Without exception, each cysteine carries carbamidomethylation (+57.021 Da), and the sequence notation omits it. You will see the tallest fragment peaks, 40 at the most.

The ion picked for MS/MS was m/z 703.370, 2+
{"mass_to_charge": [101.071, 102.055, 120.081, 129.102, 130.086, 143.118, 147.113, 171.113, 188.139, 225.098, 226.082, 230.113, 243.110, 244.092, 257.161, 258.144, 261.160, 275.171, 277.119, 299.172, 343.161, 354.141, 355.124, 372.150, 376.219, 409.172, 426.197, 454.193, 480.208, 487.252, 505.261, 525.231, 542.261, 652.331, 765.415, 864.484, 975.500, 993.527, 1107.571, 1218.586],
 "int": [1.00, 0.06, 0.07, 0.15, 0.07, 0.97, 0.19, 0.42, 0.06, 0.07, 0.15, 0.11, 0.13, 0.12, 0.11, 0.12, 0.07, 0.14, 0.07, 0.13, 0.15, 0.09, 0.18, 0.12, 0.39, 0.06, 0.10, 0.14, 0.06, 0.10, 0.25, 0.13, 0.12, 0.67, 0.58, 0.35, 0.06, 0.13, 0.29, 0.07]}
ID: GLQNEVIFETQK 99%
PTMs: none
Formula: C62H100N16O21
Theoretical neutral mass: 1404.7249 Da
Share of listed intensity explained: 90%
Cleavages seen: 10 of 11
Protein: Malate:quinone oxidoreductase (mqo, O24913)
Measured neutral mass: 1404.725 Da
Residues whose order the peaks leave open: G1-L2
Peak identities: 101.071 Q immonium, 143.118 a2, 652.331 y5, 765.415 y6, 171.113 b2, 376.219 y3, 864.484 y7, 1107.571 y9, 505.261 y4, 147.113 y1, 226.082 NE-H2O internal, 343.161 NEV internal, 129.102 y1-H2O, 275.171 y2, 993.527 y8, 299.172 b3, 243.110 QN internal, 525.231 b5-NH3, 542.261 b5, 372.150 QNE internal, 258.144 y2-NH3, 244.092 NE internal, 257.161 y2-H2O, 230.113 TQ internal, 487.252 y4-H2O, 354.141 QNE-H2O internal, 261.160 IF internal, 120.081 F immonium, 277.119 FE internal, 130.086 y1-NH3, 102.055 E immonium

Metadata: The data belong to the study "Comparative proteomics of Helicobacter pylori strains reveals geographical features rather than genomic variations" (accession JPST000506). Conditions of this sample: organism: Helicobacter pylori. Digest: trypsin.